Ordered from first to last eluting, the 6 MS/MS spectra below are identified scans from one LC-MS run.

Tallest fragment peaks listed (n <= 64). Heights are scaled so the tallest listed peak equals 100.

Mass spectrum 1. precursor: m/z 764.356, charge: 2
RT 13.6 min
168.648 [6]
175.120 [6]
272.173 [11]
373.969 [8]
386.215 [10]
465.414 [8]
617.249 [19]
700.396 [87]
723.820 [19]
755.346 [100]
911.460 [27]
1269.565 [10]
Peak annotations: y1 at 175.12, y2 at 272.17, y3 at 386.22, b5 at 617.25, p-H2O^2 at 755.35, y8 at 911.46
Proposed sequence: ERESDEPVAENPR, 0.90
Elemental formula: C61H98N20O26
Bonds covered: 4 of 12
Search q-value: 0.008

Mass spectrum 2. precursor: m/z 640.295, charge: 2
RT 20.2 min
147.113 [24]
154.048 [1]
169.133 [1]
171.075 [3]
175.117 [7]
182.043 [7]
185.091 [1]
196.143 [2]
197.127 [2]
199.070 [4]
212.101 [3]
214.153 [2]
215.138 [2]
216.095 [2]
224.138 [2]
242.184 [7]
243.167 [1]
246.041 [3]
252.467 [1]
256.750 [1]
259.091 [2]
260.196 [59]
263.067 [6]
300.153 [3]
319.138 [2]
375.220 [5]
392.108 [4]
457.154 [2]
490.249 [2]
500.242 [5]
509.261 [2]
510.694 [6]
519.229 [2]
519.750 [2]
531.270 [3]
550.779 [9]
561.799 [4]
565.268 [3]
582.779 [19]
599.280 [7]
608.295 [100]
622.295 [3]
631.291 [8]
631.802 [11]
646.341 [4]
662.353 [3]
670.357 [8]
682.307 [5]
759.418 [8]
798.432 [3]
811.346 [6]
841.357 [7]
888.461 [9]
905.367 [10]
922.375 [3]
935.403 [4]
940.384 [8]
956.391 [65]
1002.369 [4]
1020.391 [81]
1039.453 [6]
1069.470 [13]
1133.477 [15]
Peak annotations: y1 at 147.11, b2-CH4SO at 199.07, y2-H2O at 242.18, y2-NH3 at 243.17, int(EE) at 259.09, y2 at 260.20, b2 at 263.07, y3 at 375.22, b3 at 392.11, b4-CH4SO at 457.15, y4 at 490.25, int(LRDD) at 500.24, y8^2 at 509.26, b8^2 at 510.69, y9-CH4SO^2 at 550.78, y9^2 at 582.78, p-CH4SO^2 at 608.30, p-H2O^2 at 631.29, y5 at 646.34, y6 at 759.42, y7 at 888.46, b7 at 905.37, b8-CH4SO at 956.39, b8-H2O at 1002.37, b8 at 1020.39, b9-CH4SO at 1069.47, b9 at 1133.48
Proposed sequence: DM(ox)EELRDDIK, 0.99
Elemental formula: C51H86N14O22S
Bonds covered: 9 of 9
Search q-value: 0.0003

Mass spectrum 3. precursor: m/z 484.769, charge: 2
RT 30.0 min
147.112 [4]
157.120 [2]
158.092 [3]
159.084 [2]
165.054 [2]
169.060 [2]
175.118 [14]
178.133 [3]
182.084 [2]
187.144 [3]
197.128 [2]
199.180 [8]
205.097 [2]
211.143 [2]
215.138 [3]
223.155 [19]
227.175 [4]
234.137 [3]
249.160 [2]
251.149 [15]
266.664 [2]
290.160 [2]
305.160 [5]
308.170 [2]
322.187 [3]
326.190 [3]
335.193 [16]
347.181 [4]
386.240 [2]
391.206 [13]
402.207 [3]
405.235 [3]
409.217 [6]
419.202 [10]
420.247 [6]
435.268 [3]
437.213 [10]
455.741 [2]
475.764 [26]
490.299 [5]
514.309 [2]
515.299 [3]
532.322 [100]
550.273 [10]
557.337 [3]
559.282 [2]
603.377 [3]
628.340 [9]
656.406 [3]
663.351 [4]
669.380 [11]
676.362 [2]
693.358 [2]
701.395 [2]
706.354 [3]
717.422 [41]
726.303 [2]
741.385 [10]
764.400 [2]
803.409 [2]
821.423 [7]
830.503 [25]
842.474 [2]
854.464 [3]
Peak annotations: y1-NH3 at 158.09, b2-H2O at 169.06, y1 at 175.12, int(PI) at 211.14, int(LH-CO) at 223.16, int(LH) at 251.15, y4^2 at 266.66, y2-NH3 at 305.16, int(GLH) at 308.17, y2 at 322.19, y5^2 at 335.19, a4 at 409.22, b4-H2O at 419.20, y7^2 at 420.25, y3 at 435.27, b4 at 437.21, p-H2O^2 at 475.76, y4-H2O at 514.31, y4-NH3 at 515.30, y4 at 532.32, y5 at 669.38
Proposed sequence: EGLHPIFR, 0.99
Elemental formula: C45H69N13O11
Bonds covered: 6 of 7
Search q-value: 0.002

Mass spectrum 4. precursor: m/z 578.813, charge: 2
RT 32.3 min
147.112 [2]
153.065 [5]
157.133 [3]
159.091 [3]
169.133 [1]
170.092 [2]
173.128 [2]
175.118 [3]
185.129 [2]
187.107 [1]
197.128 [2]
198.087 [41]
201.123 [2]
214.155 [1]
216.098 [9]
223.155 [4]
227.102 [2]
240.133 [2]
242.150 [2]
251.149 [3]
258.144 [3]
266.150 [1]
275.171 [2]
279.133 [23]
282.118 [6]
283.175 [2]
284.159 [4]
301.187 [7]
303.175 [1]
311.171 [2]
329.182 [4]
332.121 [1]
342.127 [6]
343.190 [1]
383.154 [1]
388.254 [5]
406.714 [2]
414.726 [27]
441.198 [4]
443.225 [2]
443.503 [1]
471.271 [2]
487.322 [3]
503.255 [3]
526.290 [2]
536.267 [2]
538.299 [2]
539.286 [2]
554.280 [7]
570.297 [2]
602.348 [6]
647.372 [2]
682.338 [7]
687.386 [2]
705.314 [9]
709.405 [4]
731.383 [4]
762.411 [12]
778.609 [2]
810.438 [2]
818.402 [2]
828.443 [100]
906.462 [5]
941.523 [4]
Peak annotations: y1 at 147.11, int(AL-CO) at 157.13, int(AL) at 185.13, b3-H2O at 198.09, int(LQ-CO) at 214.16, b3 at 216.10, int(PE) at 227.10, int(LQ) at 242.15, y2-NH3 at 258.14, y2 at 275.17, a4 at 301.19, b4-H2O at 311.17, b4 at 329.18, int(PED) at 342.13, y3 at 388.25, y7^2 at 414.73, int(PEDV) at 441.20, y8^2 at 471.27, y4 at 487.32, int(PEDVL) at 554.28, p-NH3^2 at 570.30, y5 at 602.35, int(PEDVLQ) at 682.34, y7-H2O at 810.44, y7 at 828.44, y8 at 941.52
Proposed sequence: GSALPEDVLQK, 0.99
Elemental formula: C50H85N13O18
Bonds covered: 7 of 10
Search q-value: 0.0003

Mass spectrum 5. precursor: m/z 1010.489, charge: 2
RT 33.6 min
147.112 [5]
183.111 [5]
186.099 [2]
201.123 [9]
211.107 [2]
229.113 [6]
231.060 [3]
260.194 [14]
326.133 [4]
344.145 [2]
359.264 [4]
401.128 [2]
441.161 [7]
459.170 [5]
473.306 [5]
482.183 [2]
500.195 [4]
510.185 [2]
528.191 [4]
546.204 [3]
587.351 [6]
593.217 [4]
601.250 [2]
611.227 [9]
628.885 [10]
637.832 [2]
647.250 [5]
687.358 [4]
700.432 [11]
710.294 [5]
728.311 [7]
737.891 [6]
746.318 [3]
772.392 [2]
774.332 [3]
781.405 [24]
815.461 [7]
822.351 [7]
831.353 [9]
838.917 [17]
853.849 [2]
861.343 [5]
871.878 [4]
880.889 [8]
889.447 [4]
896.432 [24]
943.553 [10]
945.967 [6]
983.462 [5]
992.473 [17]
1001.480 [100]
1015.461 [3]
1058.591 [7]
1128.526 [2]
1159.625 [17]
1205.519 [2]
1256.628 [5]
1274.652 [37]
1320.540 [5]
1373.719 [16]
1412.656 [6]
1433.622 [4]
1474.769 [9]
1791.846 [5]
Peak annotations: y1 at 147.11, a2 at 201.12, b2-H2O at 211.11, int(DD) at 231.06, y2 at 260.19, b3-H2O at 326.13, b3 at 344.15, y3 at 359.26, b4-H2O at 441.16, b4 at 459.17, y4 at 473.31, b5-H2O at 528.19, b5 at 546.20, y5 at 587.35, y11^2 at 637.83, b6 at 647.25, y12^2 at 687.36, y6 at 700.43, b7-H2O at 728.31, y13^2 at 737.89, b7 at 746.32, y14-H2O^2 at 772.39, b14^2 at 774.33, y14^2 at 781.41, y7 at 815.46, b15-H2O^2 at 822.35, b15^2 at 831.35, y15^2 at 838.92, b8 at 861.34, b16-H2O^2 at 871.88, b16^2 at 880.89, y16^2 at 896.43, y8 at 943.55, y17^2 at 945.97, p-H2O^2 at 1001.48, y9 at 1058.59, y10 at 1159.63, b11 at 1205.52, y11 at 1274.65, b12 at 1320.54, y12 at 1373.72, b13 at 1433.62, y13 at 1474.77, y16 at 1791.85
Proposed sequence: EVDDSTVDTDKDLNNVLK, 0.99
Elemental formula: C83H138N22O36
Bonds covered: 17 of 17
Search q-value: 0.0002

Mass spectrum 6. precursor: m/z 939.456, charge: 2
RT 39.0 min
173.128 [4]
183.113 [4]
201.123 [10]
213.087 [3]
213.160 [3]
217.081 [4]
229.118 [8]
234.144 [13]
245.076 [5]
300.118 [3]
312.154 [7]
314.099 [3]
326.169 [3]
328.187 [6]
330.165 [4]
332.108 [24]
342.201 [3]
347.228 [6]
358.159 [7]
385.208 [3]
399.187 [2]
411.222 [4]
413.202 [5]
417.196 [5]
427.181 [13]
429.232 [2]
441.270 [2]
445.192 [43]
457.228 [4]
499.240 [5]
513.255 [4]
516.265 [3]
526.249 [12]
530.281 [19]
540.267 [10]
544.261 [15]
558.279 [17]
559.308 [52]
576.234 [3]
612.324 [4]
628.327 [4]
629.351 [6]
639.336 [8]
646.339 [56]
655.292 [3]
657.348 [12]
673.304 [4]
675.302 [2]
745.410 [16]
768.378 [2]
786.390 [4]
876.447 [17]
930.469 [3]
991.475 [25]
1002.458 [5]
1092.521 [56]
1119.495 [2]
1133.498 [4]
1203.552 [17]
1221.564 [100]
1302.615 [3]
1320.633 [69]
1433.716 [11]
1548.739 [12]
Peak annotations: a2 at 173.13, b2-H2O at 183.11, b2 at 201.12, int(PD) at 213.09, int(LV) at 213.16, int(SE) at 217.08, int(DL) at 229.12, y2 at 234.14, int(ED) at 245.08, int(SPD) at 300.12, b3-H2O at 312.15, int(SED-H2O) at 314.10, int(PDI) at 326.17, int(DLV) at 328.19, b3 at 330.17, int(SED) at 332.11, int(LVE) at 342.20, y3 at 347.23, int(EDL) at 358.16, int(VSPD) at 399.19, int(SPDI) at 413.20, a4 at 417.20, b4-H2O at 427.18, b4 at 445.19, int(EDLV) at 457.23, a5 at 530.28, b5-H2O at 540.27, b5 at 558.28, y5 at 559.31, y6-H2O at 628.33, a6 at 629.35, b6-H2O at 639.34, y6 at 646.34, b6 at 657.35, y7 at 745.41, b7-H2O at 768.38, b7 at 786.39, y8 at 876.45, y9 at 991.48, b9 at 1002.46, y10 at 1092.52, b10 at 1133.50, y11-H2O at 1203.55, y11 at 1221.56, y12-H2O at 1302.62, y12 at 1320.63, y13 at 1433.72, y14 at 1548.74
Proposed sequence: LSEDLVETDMVSPDISK, 0.99
Elemental formula: C79H132N18O32S
Bonds covered: 13 of 16
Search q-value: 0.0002

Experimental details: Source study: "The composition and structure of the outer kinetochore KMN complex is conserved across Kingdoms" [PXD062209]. The sample comes from Arabidopsis thaliana. Affinity purification coupled to mass spectrometry in Arabidopsis cell suspension cultures was used to define the composition of the outer kinetochore KMN complex in plants. DSN1, CSM1 (N- and C-terminal GSrhino fusions) and KNL1 (N-terminal fusion) served as baits, each purified in triplicate. Interactors were filtered against a large control AP-MS dataset of non-related baits. Recorded for this sample: material: cell suspension culture; extract: GSrhino affinity purification, on-bead digest. Enzyme used for proteolysis: trypsin. Tandem mass spectra were obtained on Q Exactive.